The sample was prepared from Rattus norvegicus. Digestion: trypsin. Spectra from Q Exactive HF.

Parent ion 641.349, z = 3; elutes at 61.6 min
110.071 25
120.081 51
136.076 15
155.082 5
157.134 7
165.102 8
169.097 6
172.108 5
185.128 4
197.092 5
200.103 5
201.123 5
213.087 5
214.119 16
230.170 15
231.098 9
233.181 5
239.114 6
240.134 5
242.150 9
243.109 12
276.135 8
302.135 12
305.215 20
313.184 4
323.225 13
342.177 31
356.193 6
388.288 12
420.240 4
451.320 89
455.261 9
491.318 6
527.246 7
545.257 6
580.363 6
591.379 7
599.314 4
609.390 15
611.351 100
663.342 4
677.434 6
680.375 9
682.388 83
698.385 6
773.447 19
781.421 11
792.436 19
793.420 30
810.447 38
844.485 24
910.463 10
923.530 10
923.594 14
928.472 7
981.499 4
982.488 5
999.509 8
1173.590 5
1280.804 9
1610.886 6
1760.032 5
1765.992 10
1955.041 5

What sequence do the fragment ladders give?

The precursor ion (m/z 641.349, charge 3+) has a neutral mass of 1921.025 Da.

The y-ion series, read from the C-terminus, with a start of 19.018 (water plus a proton):
y1 451.320: +432.302 = K(+304.21)
y2 611.351: +160.031 = C(+57.02)
y3 682.388: +71.037 = A
y4 810.447: +128.059 = Q
y5 923.530: +113.083 = L/I
MH+ exceeds the last y ion by 998.50, corresponding to a gap of unknown composition

Start at 1.007 (a proton) and follow the b series from the N-terminus:
b2 214.119: +213.112 = possibly G + R, or N + V (order not shown)
b3 342.177: +128.058 = Q
b4 455.261: +113.084 = L/I
b6 599.314: +144.053 = possibly G + S (order not shown)
b7 698.385: +99.071 = V
b9 928.472: +230.087 = possibly E + T (order not shown)
b10 999.509: +71.037 = A

That gives <gap 213.112>QL<gap 144.053>V<gap 230.087>ALQAC[Carbamidomethyl]K[TMTpro]; these steps do not settle the rest. Each L may be isoleucine.

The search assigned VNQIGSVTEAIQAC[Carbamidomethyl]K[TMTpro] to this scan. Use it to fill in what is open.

VN accounts for the 213.112 gap (calc. 213.111).
GS accounts for the 144.053 gap (calc. 144.053).
TE accounts for the 230.087 gap (calc. 230.090).
The whole peptide comes to 1921.026 Da, against 1921.025 measured.

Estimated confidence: confident, 99%
Peaks accounted for:
int(AI-CO): 157.13
int(QA-CO): 172.11
int(AI): 185.13
b2-NH3: 197.09
int(QA): 200.10
int(VT): 201.12
int(TE-H2O): 213.09
b2: 214.12
int(TE): 231.10
int(QI): 242.15
int(NQ): 243.11
int(TEA): 302.14
intact tag: 305.22
b3: 342.18
int(NQI): 356.19
y1: 451.32
b4: 455.26
b6: 599.31
y2: 611.35
b7-H2O: 680.38
y3: 682.39
b7: 698.39
b8-H2O: 781.42
y4-H2O: 792.44
y4-NH3: 793.42
y4: 810.45
b9-H2O: 910.46
y5: 923.53
b9: 928.47
b10-H2O: 981.50
b10-NH3: 982.49
b10: 999.51